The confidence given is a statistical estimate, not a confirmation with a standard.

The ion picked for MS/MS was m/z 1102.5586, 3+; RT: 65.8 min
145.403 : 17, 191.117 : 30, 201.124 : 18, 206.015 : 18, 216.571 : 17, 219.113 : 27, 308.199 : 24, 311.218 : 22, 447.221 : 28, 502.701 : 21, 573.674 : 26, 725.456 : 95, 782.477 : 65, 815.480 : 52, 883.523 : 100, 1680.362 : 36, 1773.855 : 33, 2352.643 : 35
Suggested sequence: FAVEVLRPMGC(cam)TVEQTDTSTTVTGPPIGTLK, 0.60
Measured neutral mass: 3304.654 Da
Labelled peaks: [(191.12, "a_2"), (201.12, "y_4-NH3^2"), (219.11, "b_2"), (308.20, "int. PPI"), (447.22, "b_4"), (725.46, "y_7"), (782.48, "y_8"), (815.48, "b_7"), (883.52, "y_9")]

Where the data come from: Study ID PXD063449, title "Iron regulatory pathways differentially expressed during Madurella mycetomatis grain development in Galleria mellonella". The sample analysed here came from Madurella mycetomatis. Digest: trypsin. Mass spectrometer: Q Exactive. Fragmentation method: HCD.